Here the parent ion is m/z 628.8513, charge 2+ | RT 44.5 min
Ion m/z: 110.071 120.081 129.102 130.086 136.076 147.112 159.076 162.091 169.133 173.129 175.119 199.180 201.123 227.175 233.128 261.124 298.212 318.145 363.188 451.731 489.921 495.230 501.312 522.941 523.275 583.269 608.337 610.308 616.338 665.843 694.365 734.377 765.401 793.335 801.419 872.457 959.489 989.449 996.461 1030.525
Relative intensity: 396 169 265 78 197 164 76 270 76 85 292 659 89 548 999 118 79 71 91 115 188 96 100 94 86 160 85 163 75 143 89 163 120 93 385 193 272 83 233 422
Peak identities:
175.12,y1
199.18,a2
227.18,b2
298.21,b3
501.31,y4
616.34,y5
801.42,y7
872.46,y8
959.49,y9
1030.53,y10
Proposed sequence: LLASAGQDNIVR (firm, 99%)
PTMs: none
Calculated mass: 1255.6884 Da
Intensity explained: 37%
Cleavages seen: 7 of 11
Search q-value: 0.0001
Source protein: WD repeat-containing protein 44 (Wdr44, Q6NVE8)

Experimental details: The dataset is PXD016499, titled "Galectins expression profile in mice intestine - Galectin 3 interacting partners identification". The biological material was derived from Mus musculus. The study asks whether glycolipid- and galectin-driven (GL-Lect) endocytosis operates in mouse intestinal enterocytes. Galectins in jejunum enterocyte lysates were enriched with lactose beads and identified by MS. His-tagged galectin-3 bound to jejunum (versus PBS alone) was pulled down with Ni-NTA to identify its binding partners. Sample details: strain: C57BL/6; material: jejunum enterocytes. Digestion was done with trypsin. The fragmentation method was HCD.